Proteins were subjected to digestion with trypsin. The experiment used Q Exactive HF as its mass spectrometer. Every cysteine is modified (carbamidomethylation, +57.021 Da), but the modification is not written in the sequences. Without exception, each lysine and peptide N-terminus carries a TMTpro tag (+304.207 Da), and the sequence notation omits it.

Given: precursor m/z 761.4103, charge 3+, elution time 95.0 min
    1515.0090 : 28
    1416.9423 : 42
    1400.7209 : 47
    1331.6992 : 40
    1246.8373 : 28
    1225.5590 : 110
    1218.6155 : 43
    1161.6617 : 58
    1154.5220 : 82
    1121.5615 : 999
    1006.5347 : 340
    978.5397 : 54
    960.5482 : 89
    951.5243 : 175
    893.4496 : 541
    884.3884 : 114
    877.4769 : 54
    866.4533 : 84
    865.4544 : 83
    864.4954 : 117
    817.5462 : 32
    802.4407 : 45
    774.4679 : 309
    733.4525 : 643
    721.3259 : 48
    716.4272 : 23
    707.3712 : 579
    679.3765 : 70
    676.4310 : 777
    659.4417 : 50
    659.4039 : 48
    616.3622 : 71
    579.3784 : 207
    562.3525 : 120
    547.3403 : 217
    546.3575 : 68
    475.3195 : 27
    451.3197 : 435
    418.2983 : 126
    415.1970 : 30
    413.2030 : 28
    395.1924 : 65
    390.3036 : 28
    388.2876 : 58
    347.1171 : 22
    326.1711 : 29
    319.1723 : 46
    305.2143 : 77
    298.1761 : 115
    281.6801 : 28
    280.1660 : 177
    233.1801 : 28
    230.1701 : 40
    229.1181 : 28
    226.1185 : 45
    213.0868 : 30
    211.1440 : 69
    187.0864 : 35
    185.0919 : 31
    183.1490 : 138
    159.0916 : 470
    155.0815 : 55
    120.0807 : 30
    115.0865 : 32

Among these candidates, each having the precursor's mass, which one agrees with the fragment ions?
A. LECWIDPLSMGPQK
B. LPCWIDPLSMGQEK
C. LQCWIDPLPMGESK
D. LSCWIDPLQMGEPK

Pick A, LECWIDPLSMGPQK.

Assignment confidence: very strong
Assignments: int GP 155.08 | immonium W 159.09 | int PL-CO 183.15 | int DP-CO 185.09 | int PL 211.14 | int DP 213.09 | int PQ 226.12 | int ID 229.12 | int PLS-H2O 280.17 | y(2)-NH3++ 281.68 | int PLS 298.18 | tag ion 305.21 | int IDP 326.17 | int CW 347.12 | a(1) 390.30 | int DPLS 413.20 | int WID 415.20 | b(1) 418.30 | y(1) 451.32 | b(2) 547.34 | y(2)-NH3 562.35 | y(2) 579.38 | y(3)-NH3 659.40 | y(3) 676.43 | a(3) 679.38 | b(3) 707.37 | y(4)-NH3 716.43 | y(4) 733.45 | y(5) 864.50 | a(4) 865.45 | a(4) M+1 866.45 | b(4) 893.45 | y(6) 951.52 | a(5) 978.54 | b(5) 1006.53 | b(6) 1121.56 | y(8) 1161.66 | b(7) 1218.62 | b(8) 1331.70 | b(9)-H2O 1400.72
Likely also present: GIAIDWVAGNVYWTDSGR [z=3] - y(3) 319.17 | b(2) 475.32 | b(3) 546.36 | b(4) 659.44 | y(6) 721.33 | b(5) 774.47 | y(7) 884.39 | b(6) 960.55 | y(10) 1154.52 | y(11) 1225.56